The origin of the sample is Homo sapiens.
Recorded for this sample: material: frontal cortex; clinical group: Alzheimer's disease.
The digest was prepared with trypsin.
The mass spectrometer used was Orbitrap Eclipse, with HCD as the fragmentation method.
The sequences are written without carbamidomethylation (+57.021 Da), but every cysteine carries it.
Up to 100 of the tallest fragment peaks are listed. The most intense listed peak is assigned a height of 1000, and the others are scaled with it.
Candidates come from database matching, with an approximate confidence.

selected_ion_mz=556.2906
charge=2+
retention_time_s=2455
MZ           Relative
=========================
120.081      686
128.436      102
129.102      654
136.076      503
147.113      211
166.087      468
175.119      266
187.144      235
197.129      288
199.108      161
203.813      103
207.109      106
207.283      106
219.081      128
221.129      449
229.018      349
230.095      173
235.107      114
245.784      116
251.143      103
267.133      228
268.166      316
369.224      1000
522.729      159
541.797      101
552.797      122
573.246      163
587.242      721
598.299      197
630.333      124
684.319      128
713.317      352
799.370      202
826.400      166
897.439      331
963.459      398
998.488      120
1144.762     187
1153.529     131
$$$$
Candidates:
- ITALDGGDPPR - moderate
- LTALDGGDPPR - very low
Observed mass: 1110.567 Da
Labelled peaks (top candidate):
175.119,y1
187.144,a2
197.129,b2-H2O
268.166,b3-H2O
369.224,y3
598.299,y6
713.317,y7
826.400,y8
897.439,y9
998.488,y10